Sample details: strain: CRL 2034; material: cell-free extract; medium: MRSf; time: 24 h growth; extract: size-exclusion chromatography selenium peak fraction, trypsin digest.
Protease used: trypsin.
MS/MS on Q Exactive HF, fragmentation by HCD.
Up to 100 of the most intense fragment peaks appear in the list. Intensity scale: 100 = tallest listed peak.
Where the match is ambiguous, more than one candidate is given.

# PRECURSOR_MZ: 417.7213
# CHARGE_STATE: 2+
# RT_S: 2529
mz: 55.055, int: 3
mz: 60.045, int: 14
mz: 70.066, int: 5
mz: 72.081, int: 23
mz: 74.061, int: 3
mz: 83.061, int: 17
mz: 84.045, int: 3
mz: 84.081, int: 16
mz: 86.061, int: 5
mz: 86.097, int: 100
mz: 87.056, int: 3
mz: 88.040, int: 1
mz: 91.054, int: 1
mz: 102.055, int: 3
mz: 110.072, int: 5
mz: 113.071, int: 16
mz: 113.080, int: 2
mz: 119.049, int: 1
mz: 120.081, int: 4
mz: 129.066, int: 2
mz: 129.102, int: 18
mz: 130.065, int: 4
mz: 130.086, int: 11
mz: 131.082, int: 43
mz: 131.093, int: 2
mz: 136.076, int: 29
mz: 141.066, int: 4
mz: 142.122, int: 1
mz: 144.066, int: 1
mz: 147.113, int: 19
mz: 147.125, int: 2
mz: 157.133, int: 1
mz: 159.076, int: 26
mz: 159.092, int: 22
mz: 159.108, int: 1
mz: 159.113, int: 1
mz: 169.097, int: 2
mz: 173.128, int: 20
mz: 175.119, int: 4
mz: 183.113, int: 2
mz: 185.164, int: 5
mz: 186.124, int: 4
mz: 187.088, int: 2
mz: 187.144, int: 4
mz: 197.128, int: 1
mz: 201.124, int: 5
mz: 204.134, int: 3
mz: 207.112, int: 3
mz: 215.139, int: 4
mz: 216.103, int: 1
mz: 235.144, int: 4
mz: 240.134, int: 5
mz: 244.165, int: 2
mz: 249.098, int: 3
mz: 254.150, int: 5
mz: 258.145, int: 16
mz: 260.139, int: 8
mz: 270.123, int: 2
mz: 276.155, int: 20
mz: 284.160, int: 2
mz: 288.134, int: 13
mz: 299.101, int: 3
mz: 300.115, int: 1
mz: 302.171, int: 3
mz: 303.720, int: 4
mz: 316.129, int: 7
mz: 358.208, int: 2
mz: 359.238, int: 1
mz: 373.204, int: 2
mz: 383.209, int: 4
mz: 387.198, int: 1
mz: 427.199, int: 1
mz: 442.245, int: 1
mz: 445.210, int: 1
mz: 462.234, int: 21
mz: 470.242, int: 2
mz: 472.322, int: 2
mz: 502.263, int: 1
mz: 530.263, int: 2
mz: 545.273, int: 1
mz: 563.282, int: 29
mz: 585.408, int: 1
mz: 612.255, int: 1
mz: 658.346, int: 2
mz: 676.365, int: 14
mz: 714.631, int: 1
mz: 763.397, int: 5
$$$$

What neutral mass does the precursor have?
With 1.00728 as the proton mass, (m/z − 1.00728) × 2 = 833.428 Da.

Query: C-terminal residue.
Residue: lysine (K).

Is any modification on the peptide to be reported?
No, none.

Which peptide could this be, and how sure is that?
ASLTWEK
Est. probability: 99%
Also possible: none

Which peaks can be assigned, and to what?
147.11 -> y1; 276.16 -> y2; 462.23 -> y3; 563.28 -> y4; 676.37 -> y5; 763.40 -> y6; 159.08 -> b2; 373.20 -> b4; 129.10 -> y1-H2O; 130.09 -> y1-NH3; 258.15 -> y2-H2O; 445.21 -> y3-NH3; 545.27 -> y4-H2O; 141.07 -> b2-H2O; 254.15 -> b3-H2O; 131.08 -> a2; 244.17 -> a3; 173.13 -> internal SL-CO; 183.11 -> internal SL-H2O; 187.14 -> internal LT-CO; 197.13 -> internal LT-H2O; 201.12 -> internal SL; 215.14 -> internal LT; 260.14 -> internal TW-CO; 270.12 -> internal TW-H2O; 284.16 -> internal SLT-H2O; 288.13 -> internal TW; 302.17 -> internal SLT; 316.13 -> internal WE; 530.26 -> internal LTWE; 60.05 -> imm S; 74.06 -> imm T; 84.05 -> imm E-H2O; 84.08 -> imm K-NH3; 86.10 -> imm L/I; 102.06 -> imm E; 159.09 -> imm W